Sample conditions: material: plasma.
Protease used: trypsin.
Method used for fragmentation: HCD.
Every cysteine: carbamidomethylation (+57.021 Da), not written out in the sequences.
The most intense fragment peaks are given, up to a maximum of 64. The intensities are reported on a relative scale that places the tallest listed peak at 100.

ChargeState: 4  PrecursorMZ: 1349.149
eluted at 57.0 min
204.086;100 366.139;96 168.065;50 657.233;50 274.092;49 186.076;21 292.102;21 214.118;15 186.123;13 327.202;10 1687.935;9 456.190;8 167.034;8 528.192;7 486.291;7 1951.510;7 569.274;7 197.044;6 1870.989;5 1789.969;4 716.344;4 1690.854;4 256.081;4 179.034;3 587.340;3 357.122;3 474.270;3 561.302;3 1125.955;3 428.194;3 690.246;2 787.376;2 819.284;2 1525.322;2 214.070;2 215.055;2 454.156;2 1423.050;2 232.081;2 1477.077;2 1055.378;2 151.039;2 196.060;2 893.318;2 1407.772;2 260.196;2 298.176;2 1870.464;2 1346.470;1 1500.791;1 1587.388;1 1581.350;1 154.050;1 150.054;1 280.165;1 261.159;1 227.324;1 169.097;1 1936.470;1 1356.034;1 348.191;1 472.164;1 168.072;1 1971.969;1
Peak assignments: none
Putative peptide: unknown
Measured neutral mass: 5392.567 Da